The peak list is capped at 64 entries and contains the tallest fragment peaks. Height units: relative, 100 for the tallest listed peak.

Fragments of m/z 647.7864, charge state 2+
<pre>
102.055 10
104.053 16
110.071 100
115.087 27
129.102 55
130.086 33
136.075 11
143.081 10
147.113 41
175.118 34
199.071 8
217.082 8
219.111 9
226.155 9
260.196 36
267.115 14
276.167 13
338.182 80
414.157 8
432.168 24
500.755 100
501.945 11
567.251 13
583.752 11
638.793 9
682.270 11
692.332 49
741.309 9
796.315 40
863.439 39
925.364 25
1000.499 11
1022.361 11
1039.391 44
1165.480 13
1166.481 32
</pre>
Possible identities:
#1 AAINENDNDYR, probability 99%
Chemical formula: C52H79N17O22
Error: -0.2 ppm
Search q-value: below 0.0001
Residues the ladder does not order: N8-D9
Annotated peaks: imm. E = 102.055 | a2 = 115.087 | imm. Y = 136.075 | b2 = 143.081 | y1 = 175.118 | y2 = 338.182 | y4 = 567.251 | y5 = 682.270 | y6 = 796.315 | y7 = 925.364 | y8 = 1039.391

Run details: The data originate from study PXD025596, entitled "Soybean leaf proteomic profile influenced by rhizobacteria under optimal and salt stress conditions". The analysed material came from Glycine max. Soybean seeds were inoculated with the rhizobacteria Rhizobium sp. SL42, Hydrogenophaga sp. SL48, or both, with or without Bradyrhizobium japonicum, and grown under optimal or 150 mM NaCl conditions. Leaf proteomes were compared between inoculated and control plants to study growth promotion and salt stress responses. Recorded for this sample: material: leaf; setting: growth chamber, vermiculite; time: 28 days after planting. The digesting enzyme was trypsin. What were the spectra measured on? Q Exactive HF.